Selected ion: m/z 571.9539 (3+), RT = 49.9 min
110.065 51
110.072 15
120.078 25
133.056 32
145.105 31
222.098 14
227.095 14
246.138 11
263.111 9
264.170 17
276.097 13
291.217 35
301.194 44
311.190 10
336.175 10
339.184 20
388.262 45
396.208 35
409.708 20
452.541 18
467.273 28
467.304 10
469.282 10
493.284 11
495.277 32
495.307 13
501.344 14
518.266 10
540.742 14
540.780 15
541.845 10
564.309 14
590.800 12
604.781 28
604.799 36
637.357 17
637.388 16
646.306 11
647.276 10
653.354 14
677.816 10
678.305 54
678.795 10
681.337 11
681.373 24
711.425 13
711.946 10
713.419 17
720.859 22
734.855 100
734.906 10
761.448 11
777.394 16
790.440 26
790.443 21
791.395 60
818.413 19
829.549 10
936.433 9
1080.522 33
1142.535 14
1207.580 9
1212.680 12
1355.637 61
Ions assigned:
mz,ion
339.184,b2
396.208,b3
495.277,b4
818.413,b6
409.708,b6 2+
1080.522,b8
604.781,b9 2+
678.305,b10 2+
734.855,b11 2+
791.395,b12 2+
311.190,a2
110.072,imm H
120.078,imm F
Possible identities:
1. [iTRAQ4plex]-GHGVWHFDQM[Oxidation]LLN (prob. 99%)
Modified residues: an iTRAQ 4-plex tag on the N-terminus and oxidation on M10
Molecular formula: C75[13C]3H112N21[15N]O20S
Theoretical neutral mass: 1712.8215 Da
Precursor mass error: +10.7 ppm
Intensity explained: 33%
Cleavages seen: 9 of 12
Neutral mass: 1712.840 Da
Stretches of unproven order: G1-H2, W5-H6, F7-D8

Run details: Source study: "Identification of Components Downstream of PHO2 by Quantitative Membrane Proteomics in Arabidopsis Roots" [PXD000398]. Organism(s): Arabidopsis thaliana. The study searched for proteins downstream of the ubiquitin-conjugating enzyme PHO2 in Arabidopsis roots. It used iTRAQ-labelled quantitative membrane proteomics, comparing wild type and the pho2 mutant under two phosphate growth conditions, with SCX-fractionated replicate sets. Proteins were digested with trypsin. MS used: TripleTOF 5600.